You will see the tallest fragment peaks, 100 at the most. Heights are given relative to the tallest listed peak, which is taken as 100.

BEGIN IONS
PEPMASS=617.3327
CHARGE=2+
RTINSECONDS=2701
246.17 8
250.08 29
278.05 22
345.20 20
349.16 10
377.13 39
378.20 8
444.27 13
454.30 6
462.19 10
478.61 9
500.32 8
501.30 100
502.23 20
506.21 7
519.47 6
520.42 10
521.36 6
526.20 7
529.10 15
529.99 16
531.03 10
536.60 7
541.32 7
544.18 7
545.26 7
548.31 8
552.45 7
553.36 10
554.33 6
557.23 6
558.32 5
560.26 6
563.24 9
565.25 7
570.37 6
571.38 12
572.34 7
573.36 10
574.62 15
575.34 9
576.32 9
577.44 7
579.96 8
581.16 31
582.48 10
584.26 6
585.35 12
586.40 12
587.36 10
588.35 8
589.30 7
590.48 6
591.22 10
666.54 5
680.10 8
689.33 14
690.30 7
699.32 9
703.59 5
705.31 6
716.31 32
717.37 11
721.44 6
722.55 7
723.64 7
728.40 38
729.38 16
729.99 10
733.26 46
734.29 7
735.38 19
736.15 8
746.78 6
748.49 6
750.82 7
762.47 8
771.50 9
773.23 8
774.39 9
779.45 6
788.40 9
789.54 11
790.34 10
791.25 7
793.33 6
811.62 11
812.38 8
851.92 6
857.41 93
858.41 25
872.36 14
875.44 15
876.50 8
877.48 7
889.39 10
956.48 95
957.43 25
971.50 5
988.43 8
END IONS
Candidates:
#1 NYVENIGVVAR	near certain
PTMs: none
Molecular formula: C54H88N16O17
Calculated monoisotopic mass: 1232.6513 Da
Precursor mass error: -0.4 ppm
Measured neutral mass: 1232.651 Da
Explained peaks: 246.17: y2 | 345.20: y3 | 444.27: y4 | 501.30: y5 | 728.40: y7 | 857.41: y8 | 956.48: y9 | 560.26: y10 2+ | 278.05: b2 | 377.13: b3 | 506.21: b4 | 733.26: b6 | 889.39: b8 | 988.43: b9 | 716.31: b6-NH3 | 872.36: b8-NH3 | 971.50: b9-NH3 | 250.08: a2 | 349.16: a3 | 705.31: a6 | 378.20: b3 isotope | 502.23: y5 isotope | 717.37: b6-NH3 isotope | 729.38: y7 isotope | 734.29: b6 isotope | 858.41: y8 isotope | 957.43: y9 isotope

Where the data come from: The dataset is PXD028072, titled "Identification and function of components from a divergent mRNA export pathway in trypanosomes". organism=Trypanosoma cruzi Dm28c. Recorded for this sample: strain: Dm28c; treatment: pull-down bait TcSub2. enzyme=trypsin. Instrument of acquisition: LTQ Orbitrap XL ETD. Fragments were measured at unit resolution, so match them within 0.5 m/z.